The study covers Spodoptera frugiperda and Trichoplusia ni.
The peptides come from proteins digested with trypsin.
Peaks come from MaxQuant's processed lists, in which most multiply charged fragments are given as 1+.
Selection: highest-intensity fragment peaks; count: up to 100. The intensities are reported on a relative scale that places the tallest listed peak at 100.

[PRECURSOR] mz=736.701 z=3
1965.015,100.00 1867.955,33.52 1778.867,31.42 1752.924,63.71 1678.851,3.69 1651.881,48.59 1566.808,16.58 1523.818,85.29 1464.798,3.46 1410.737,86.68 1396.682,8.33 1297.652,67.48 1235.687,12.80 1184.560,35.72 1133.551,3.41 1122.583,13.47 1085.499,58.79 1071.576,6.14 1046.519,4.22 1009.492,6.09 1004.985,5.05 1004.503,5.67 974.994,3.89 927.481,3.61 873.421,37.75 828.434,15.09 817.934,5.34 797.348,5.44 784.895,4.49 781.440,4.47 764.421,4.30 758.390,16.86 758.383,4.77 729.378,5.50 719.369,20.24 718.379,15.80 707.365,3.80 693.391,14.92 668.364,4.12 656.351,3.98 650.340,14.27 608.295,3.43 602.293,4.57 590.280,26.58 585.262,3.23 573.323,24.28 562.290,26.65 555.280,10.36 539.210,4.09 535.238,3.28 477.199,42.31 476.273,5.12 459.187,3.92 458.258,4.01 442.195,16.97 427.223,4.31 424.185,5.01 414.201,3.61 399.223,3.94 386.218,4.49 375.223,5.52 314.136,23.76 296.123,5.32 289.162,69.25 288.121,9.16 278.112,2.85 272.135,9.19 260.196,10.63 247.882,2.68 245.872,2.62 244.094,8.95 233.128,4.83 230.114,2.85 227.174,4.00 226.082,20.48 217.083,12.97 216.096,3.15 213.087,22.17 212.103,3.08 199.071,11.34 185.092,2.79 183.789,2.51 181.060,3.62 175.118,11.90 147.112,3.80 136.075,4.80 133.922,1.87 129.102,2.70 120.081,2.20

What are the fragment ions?
m/z 175.118: y1+ +R
m/z 289.162: y2+ +N
m/z 602.293: y5+ +PTD
m/z 758.390: y6+ +R
m/z 873.421: y7+ +D
m/z 1085.499: y9+ +PD
m/z 1184.560: y10+ +V
m/z 1297.652: y11+ +L
m/z 1410.737: y12+ +I
m/z 1523.818: y13+ +L
m/z 1651.881: y14+ +Q
m/z 1752.924: y15+ +T
m/z 1867.955: y16+ +D
m/z 1965.015: y17+ +P
m/z 244.094: b2+ +EN
m/z 272.135: y2-NH3+
m/z 585.262: y5-NH3+
m/z 817.934: y14-NH3++
m/z 226.082: b2-H2O+
m/z 539.210: b5-H2O+
m/z 216.096: a2+
m/z 185.092: internal PD-CO
m/z 199.071: internal DT-H2O
m/z 212.103: internal NP
m/z 213.087: internal PD
m/z 217.083: internal DT
m/z 227.174: internal LI
m/z 230.114: internal TQ
m/z 296.123: internal PDT-H2O
m/z 314.136: internal PDT
m/z 442.195: internal PDTQ
m/z 555.280: internal PDTQL
m/z 668.364: internal PDTQLI

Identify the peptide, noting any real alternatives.
ENPDTQLILVPDDRPTDNR
Confidence in the match: 99%

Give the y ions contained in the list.
y1, y2, y5, y6, y7, y9, y10, y11, y12, y13, y14, y15, y16 and y17.